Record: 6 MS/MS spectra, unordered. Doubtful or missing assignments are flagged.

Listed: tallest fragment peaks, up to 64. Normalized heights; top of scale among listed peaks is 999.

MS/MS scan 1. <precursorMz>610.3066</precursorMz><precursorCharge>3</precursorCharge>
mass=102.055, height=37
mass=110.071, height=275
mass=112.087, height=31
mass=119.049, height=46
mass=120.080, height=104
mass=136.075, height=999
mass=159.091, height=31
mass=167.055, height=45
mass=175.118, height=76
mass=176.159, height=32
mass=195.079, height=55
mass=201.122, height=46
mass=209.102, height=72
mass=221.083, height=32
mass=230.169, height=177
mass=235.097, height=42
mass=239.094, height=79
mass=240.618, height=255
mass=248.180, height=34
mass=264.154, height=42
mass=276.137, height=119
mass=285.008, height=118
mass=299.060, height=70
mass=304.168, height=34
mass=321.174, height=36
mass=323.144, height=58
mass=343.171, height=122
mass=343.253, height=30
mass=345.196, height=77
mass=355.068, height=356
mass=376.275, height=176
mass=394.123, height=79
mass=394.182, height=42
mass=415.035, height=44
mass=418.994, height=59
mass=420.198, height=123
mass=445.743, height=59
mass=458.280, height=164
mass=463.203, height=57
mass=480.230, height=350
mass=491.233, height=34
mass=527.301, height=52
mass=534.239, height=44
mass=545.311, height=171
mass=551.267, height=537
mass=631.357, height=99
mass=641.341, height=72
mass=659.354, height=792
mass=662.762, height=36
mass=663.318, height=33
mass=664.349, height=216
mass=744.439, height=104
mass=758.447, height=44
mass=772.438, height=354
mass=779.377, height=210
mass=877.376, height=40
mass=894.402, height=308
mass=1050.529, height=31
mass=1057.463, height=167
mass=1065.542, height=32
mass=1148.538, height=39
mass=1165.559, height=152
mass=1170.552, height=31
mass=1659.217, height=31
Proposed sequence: (+229.16)-DISNLYDDIAHN(-17.03)AR - 0.75
What each peak is: {"Imm-H": 110.071, "Imm-R-NH3": 112.087, "Imm-Y": 136.075, "y1": 175.118, "int. IS": 201.122, "int. AH": 209.102, "tag ion": 230.169, "y4²⁺": 240.618, "y5²⁺": 276.137, "y3": 343.171, "b1": 345.196, "int. YDD": 394.123, "b2": 458.280, "y4-NH3": 463.203, "y4": 480.230, "b3-H2O": 527.301, "y5-NH3": 534.239, "b3": 545.311, "y5": 551.267, "a4": 631.357, "b4-H2O": 641.341, "b4": 659.354, "y6": 664.349, "a5": 744.439, "b5": 772.438, "y7": 779.377, "y8-NH3": 877.376, "y8": 894.402, "b7": 1050.529, "y9": 1057.463, "b8": 1165.559, "y10": 1170.552}

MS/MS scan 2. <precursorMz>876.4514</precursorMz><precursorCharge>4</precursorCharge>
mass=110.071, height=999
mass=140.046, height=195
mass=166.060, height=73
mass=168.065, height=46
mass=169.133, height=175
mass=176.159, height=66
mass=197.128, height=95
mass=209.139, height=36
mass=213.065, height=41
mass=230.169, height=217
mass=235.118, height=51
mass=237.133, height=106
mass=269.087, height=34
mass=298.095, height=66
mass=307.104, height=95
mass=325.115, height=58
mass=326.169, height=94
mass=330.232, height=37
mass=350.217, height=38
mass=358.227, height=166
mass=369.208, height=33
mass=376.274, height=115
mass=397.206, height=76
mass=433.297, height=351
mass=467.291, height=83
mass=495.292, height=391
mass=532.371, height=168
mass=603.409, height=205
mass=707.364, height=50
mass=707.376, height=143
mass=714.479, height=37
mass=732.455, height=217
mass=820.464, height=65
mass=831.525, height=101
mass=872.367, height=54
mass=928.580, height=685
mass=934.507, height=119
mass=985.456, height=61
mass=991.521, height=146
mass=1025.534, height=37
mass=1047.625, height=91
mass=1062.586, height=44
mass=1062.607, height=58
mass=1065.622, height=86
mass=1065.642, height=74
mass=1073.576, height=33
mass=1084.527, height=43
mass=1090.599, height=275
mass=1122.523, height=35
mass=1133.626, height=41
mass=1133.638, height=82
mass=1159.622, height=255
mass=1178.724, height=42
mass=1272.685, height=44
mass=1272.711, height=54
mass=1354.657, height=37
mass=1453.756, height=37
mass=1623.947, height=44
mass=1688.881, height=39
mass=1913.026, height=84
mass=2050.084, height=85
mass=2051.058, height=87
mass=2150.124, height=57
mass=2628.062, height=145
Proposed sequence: (+229.16)-QHPDLNGVC(+47.98)IVHC(+57.02)ETSTGVIHPVEAVGK(+229.16) - 0.85
Protein's organism: Nematostella vectensis
What each peak is: {"Imm-H": 110.071, "a1": 330.232, "b1": 358.227, "y1": 376.274, "y2": 433.297, "a2": 467.291, "b2": 495.292, "y3": 532.371, "y4": 603.409, "b4": 707.364, "y5": 732.455, "b5": 820.464, "y6": 831.525, "y7": 928.580, "b6": 934.507, "b7": 991.521, "y17²⁺": 1025.534, "y8-H2O": 1047.625, "a8": 1062.607, "y8": 1065.622, "b8-NH3": 1073.576, "b8": 1090.599, "y9": 1178.724, "b10": 1354.657, "b11": 1453.756, "y14": 1623.947, "y16": 1913.026, "y17": 2050.084}

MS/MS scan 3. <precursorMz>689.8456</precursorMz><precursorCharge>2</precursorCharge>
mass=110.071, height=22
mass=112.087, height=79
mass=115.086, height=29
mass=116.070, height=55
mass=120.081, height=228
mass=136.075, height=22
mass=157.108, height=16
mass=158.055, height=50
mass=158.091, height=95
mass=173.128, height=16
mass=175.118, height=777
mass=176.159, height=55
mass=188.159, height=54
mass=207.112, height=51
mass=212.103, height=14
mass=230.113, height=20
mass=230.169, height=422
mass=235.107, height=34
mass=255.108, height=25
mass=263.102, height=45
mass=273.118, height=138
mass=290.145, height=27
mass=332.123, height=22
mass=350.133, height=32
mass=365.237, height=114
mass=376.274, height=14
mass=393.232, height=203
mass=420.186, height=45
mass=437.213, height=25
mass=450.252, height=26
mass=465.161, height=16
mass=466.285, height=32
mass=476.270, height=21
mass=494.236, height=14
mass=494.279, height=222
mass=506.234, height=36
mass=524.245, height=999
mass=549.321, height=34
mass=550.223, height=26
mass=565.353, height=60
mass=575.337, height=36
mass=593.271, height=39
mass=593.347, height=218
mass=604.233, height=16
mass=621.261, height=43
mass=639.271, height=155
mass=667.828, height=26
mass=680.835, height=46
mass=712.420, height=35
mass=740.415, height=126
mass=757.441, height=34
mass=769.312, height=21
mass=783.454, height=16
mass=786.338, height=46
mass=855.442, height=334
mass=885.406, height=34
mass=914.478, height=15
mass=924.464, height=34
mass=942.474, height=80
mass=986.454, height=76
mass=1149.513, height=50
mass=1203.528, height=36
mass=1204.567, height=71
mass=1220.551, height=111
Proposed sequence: (+229.16)-YTVFN(+0.98)SFDR - 0.99
What each peak is: {"Imm-R-NH3": 112.087, "Imm-F": 120.081, "Imm-Y": 136.075, "y1-H2O": 157.108, "y1-NH3": 158.091, "y1": 175.118, "int. SF-CO": 207.112, "tag ion": 230.169, "int. SF": 235.107, "int. FN(+0.98)": 263.102, "y2-NH3": 273.118, "y2": 290.145, "int. FN(+0.98)S-H2O": 332.123, "int. FN(+0.98)S": 350.133, "a1": 365.237, "b1": 393.232, "y3-NH3": 420.186, "y3": 437.213, "int. N(+0.98)SFD": 465.161, "a2": 466.285, "b2-H2O": 476.270, "b2": 494.279, "y4-H2O": 506.234, "y4": 524.245, "a3": 565.353, "b3-H2O": 575.337, "b3": 593.347, "y5-H2O": 621.261, "y5": 639.271, "prec-H2O²⁺": 680.835, "a4": 712.420, "b4": 740.415, "y6-NH3": 769.312, "y6": 786.338, "b5": 855.442, "y7": 885.406, "a6": 914.478, "b6-H2O": 924.464, "b6": 942.474, "y8": 986.454, "b8": 1204.567}

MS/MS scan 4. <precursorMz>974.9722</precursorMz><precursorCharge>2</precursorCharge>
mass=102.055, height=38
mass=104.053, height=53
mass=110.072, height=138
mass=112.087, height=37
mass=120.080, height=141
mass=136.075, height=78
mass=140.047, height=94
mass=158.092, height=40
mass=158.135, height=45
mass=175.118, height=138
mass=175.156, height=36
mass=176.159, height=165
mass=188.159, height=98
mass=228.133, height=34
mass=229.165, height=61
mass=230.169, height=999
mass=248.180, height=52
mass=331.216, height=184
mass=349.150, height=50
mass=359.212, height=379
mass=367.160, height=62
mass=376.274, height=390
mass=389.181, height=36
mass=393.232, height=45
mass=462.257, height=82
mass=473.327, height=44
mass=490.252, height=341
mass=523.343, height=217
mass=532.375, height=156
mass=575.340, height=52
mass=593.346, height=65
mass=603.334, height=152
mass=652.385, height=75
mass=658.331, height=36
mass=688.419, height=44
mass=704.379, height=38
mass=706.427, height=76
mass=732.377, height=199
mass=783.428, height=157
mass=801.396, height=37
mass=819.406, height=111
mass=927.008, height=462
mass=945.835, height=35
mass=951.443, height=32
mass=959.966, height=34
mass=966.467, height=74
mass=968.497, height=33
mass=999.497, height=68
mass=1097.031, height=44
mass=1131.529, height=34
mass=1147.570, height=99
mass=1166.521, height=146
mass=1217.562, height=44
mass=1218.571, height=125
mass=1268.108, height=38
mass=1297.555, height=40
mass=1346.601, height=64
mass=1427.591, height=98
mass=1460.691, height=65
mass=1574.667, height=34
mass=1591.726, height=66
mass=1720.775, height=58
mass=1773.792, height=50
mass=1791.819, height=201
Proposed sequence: (+229.16)-EMIESMTDEEFK(+229.16) with an M+2 precursor - 0.90
Protein's organism: Nematostella vectensis
What each peak is: {"Imm-E": 102.055, "Imm-M": 104.053, "Imm-F": 120.080, "tag ion": 230.169, "a1": 331.216, "b1": 359.212, "y1": 376.274, "a2": 462.257, "b2": 490.252, "y2": 523.343, "a3": 575.340, "b3": 603.334, "y3": 652.385, "a4": 704.379, "b4": 732.377, "b5-H2O": 801.396, "b5": 819.406, "b8": 1166.521}

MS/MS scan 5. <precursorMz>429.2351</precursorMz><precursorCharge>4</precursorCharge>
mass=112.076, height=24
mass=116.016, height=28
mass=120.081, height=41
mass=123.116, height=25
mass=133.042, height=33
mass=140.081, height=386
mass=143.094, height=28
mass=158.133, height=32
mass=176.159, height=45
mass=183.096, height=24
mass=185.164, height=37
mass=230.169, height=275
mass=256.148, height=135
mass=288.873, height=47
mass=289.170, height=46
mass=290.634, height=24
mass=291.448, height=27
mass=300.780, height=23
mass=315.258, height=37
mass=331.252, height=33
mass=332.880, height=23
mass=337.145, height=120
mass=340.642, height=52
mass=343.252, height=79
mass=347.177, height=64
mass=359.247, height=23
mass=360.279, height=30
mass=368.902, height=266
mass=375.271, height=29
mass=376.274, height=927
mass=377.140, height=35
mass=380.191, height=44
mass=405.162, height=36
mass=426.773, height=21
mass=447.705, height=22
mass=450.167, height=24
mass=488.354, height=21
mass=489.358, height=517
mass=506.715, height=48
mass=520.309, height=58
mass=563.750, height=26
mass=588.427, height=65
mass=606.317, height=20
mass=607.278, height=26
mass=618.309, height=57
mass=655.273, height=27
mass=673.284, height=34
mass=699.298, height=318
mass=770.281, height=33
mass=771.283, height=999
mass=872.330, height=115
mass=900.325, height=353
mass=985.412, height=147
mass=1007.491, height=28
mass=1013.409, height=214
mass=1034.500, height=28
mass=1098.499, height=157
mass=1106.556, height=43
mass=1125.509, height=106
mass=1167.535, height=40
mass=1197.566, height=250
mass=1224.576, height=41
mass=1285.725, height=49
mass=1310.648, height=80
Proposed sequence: (+229.16)-IC(+57.02)DDELIVIK(+229.16) and a calcium ion in place of two protons (+37.947 Da), position not fixed by the fragments - 0.90
Protein's organism: Nematostella vectensis
What each peak is: {"Imm-C(cam)": 133.042, "tag ion": 230.169, "a1": 315.258, "b1": 343.252, "y1-NH3": 359.247, "y1": 376.274, "y2": 489.358, "y3": 588.427, "y8²⁺": 606.317, "b3": 618.309, "b4": 771.283, "a5": 872.330, "b5": 900.325, "a6": 985.412, "b6": 1013.409}

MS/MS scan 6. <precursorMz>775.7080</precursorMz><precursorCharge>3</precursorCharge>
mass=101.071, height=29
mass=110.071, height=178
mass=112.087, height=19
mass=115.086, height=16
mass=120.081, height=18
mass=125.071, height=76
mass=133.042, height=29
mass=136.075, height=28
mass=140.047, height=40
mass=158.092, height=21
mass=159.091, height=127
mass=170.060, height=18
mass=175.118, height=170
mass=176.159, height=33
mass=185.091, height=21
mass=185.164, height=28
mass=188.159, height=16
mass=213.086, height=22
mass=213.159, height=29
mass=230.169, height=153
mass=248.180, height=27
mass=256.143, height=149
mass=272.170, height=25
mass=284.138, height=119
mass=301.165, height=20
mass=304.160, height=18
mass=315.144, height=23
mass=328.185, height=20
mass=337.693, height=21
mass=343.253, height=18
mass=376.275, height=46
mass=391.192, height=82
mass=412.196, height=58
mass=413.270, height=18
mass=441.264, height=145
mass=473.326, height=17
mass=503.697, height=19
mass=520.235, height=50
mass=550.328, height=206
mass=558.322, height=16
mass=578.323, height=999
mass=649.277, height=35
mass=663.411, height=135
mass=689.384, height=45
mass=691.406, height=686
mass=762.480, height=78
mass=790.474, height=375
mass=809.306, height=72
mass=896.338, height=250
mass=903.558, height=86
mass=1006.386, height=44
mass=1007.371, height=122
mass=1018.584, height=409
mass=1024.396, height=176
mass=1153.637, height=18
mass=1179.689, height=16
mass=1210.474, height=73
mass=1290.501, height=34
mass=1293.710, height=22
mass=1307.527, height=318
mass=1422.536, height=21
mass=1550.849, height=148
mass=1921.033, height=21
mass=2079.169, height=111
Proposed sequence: (+229.16)-PNHLVLDPWQSC(+57.02)EESER - 0.99
Protein's organism: Nematostella vectensis
What each peak is: {"Imm-Q": 101.071, "Imm-H": 110.071, "Imm-R-NH3": 112.087, "Imm-C(cam)": 133.042, "y1-NH3": 158.092, "Imm-W": 159.091, "y1": 175.118, "int. DP-CO": 185.091, "int. LV-CO": 185.164, "int. DP": 213.086, "int. LV": 213.159, "tag ion": 230.169, "int. PW-CO": 256.143, "int. PW": 284.138, "y2": 304.160, "int. WQ": 315.144, "int. VLD": 328.185, "b4-NH3²⁺": 337.693, "y3": 391.192, "int. PWQ": 412.196, "a2": 413.270, "b2": 441.264, "y8-H2O²⁺": 503.697, "y4": 520.235, "a3": 550.328, "b8²⁺": 558.322, "b3": 578.323, "y5": 649.277, "a4": 663.411, "b4": 691.406, "a5": 762.480, "b5": 790.474, "y6": 809.306, "y7": 896.338, "b6": 903.558, "y8-H2O": 1006.386, "y8-NH3": 1007.371, "b7": 1018.584, "y8": 1024.396, "y9": 1210.474, "y10-NH3": 1290.501, "y10": 1307.527}

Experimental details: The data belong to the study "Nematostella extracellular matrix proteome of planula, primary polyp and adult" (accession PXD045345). Sample organism: Nematostella vectensis. Digest: trypsin. The instrument used was Q Exactive.